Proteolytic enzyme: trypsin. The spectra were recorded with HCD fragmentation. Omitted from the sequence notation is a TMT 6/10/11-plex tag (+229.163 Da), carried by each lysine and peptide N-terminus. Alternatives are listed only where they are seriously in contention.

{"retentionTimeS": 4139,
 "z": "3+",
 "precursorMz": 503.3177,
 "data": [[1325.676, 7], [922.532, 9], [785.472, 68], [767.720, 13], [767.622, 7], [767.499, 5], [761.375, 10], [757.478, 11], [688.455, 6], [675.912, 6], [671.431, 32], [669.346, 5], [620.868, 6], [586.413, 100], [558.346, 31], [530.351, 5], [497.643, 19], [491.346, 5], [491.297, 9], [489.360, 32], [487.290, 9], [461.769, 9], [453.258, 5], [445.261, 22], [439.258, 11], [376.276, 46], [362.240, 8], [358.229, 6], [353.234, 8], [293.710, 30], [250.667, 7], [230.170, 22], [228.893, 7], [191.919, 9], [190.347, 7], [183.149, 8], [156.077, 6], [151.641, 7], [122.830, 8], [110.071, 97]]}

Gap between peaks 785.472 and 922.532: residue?
A difference of 137.060 is observed; it matches histidine (H), residue mass 137.059.

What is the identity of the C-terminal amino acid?
The residue is lysine (K).

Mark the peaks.
y3 586.413
H immonium 110.071
b5 785.472
y1 376.276
y2 489.360
b4 671.431
b3 558.346
y3²⁺ 293.710
b2 445.261
intact tag 230.170
parent-NH3³⁺ 497.643
a5 757.478
b6 922.532
b6²⁺ 461.769
y4²⁺ 362.240
b6-NH3²⁺ 453.258
a3 530.351

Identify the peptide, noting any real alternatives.
SQILNHPLK
Chance of being right: 99%
Alternative assignments: none close